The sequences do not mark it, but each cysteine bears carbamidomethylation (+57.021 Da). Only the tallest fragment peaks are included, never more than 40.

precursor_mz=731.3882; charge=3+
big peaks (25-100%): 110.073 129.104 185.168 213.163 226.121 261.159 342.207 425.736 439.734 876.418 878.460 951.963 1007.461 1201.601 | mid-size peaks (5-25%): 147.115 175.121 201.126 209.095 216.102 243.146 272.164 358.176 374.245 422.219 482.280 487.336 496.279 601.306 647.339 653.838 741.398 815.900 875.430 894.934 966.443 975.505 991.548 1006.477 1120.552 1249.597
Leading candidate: NKDVIGNHIPDNSWDILNK (90%)
PTMs: none
Theoretical neutral mass: 2191.1022 Da
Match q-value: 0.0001
Source protein: Protein DltD (dltD, A0A291KH91)
Species: Brochothrix thermosphacta
Neutral mass: 2191.143 Da
Assignments: 110.073 = immonium H, 129.104 = y1-18, 147.115 = y1, 185.168 = internal VI-28, 213.163 = internal VI, 226.121 = b2-17, 243.146 = b2, 261.159 = y2, 342.207 = internal DIL, 358.176 = b3, 374.245 = y3, 422.219 = internal IGNH, 439.734 = b8^2+, 487.336 = y4, 496.279 = b9^2+, 601.306 = y10^2+, 741.398 = b7, 878.460 = b8, 975.505 = y17^2+, 991.548 = b9, 1201.601 = y10

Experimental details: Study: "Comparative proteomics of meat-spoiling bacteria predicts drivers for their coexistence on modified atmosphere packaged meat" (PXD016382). Five meat-spoiling bacteria (Brochothrix thermosphacta and four lactic acid bacteria of the genera Carnobacterium and Leuconostoc) were grown in a meat simulation medium under constant aeration with air, 100% N2, 30% CO2/70% O2 or 30% CO2/70% N2. The study asks how oxygen and carbon dioxide reshape each species' proteome, using label-free quantitative proteomics of exponential-phase cells from triplicate cultures. The sample: material: bacterial cells; medium: meat simulation medium; time: exponential growth phase. Enzyme: trypsin. How were the spectra acquired? On Q Exactive HF-X, using HCD.